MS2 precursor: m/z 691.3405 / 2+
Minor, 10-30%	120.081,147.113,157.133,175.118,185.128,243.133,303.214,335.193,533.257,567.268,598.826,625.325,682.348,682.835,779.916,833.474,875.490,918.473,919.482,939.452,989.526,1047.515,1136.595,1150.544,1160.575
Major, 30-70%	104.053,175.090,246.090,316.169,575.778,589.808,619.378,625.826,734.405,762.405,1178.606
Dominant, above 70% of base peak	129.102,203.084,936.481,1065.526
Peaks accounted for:
y1-H2O	129.102
imm M	104.053
b2	246.090
y10^2	625.826
y6	762.405
y8	989.526
y1	147.113
precursor-NH3^2	682.835
y9	1136.595
y7	875.490
precursor-H2O^2	682.348
imm F	120.081
Putative peptide: MNFNLTEEQKK
Confidence in the match: very strong, 99%
Modified residues: none | Calculated monoisotopic mass: 1380.6708 Da | Mass error: -3.1 ppm | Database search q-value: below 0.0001 | Neutral mass: 1380.666 Da | Order not fixed by the main ion series: T6-K10

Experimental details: Sample: Akkermansia muciniphila ATCC BAA-835. Sample conditions: strain: MucT (ATCC BAA-835); material: cells; medium: basal medium; treatment: vehicle control; time: 12 h. Digestion was done with trypsin. MS2 spectra: HCD, acquired on Orbitrap Exploris 480.